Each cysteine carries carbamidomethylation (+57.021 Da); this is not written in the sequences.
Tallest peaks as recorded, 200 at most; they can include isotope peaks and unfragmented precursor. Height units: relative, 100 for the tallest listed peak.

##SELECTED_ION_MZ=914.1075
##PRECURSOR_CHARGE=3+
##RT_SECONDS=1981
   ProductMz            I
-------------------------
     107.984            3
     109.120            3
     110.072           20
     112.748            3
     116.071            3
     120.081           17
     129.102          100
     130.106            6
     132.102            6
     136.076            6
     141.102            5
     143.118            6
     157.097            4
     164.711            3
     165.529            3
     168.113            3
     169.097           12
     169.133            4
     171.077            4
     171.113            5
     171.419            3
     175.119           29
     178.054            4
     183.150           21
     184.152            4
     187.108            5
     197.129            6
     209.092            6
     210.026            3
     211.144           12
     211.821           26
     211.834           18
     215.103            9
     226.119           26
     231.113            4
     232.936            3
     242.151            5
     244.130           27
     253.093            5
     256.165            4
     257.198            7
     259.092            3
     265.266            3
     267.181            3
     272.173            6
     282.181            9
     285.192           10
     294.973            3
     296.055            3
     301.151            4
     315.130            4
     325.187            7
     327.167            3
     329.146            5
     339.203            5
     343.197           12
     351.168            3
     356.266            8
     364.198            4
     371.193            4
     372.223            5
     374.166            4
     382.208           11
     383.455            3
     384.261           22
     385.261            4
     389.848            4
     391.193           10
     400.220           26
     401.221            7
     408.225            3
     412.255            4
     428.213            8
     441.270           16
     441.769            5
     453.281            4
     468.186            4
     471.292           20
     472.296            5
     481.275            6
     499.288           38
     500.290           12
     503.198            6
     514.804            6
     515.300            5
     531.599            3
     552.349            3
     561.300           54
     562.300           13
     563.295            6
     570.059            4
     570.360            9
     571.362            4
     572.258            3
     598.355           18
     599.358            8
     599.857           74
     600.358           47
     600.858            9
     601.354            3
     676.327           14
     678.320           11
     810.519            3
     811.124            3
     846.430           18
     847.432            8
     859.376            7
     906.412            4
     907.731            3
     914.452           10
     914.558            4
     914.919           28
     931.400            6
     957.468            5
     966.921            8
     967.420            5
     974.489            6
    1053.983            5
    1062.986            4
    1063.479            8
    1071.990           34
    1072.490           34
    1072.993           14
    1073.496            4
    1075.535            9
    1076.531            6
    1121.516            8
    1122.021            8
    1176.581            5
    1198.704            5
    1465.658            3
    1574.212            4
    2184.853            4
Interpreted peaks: imm. H 110.072, y1 175.119, a2 187.108, b2 215.103, int LAG 242.151, y4-17(2+) 244.130, int GVV 256.165, int PLA 282.181, int KGV 285.192, int DKG 301.151, b3-18 325.187, b7-18(2+) 339.203, b3 343.197, a4 372.223, y3-17 374.166, b4-18 382.208, int KGVV 384.261, int KGVV isotope 385.261, y3 391.193, b4 400.220, b4 isotope 401.221, a5 471.292, a5 isotope 472.296, b5-18 481.275, b5 499.288, b5 isotope 500.290, y5 561.300, y5 isotope 562.300, int PLAGSH 563.295, a6 570.360, a6 isotope 571.362, b6 598.355, b6 isotope 599.358, y6 676.327, y8 846.430, y8 isotope 847.432, y15(2+) 859.376, y17(2+) 931.400, y9-17 957.468, y18(2+) 966.921, y18(2+) isotope 967.420, y9 974.489, y20-18(2+) 1062.986, y20-17(2+) 1063.479, y20(2+) 1071.990, y20(2+) isotope 1072.490, y20(2+) 2nd isotope 1072.993, y20(2+) 3rd isotope 1073.496, y10 1075.535, y10 isotope 1076.531, y21(2+) 1121.516, y21(2+) isotope 1122.021, y11 1176.581, y13 1465.658
Candidate sequences:
- VDKGVVPLAGSHDECTTQGLDGLSER [confident]
Modified residues: only the fixed ones; Theoretical neutral mass: 2739.3134 Da; Error: -4.6 ppm; Share of listed intensity explained: 48%; Cleavages seen: 17 of 25; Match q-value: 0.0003; From protein: Fructose-bisphosphate aldolase (A0A1I8GQU2); Residues: 109-134; Organism: Macrostomum lignano; Observed mass: 2739.301 Da

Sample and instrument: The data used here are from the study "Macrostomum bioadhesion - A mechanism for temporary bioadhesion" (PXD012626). Source organism: Macrostomum lignano. Sample conditions: strain: DV1. Digest: trypsin. Instrument: Q Exactive (fragmentation by HCD).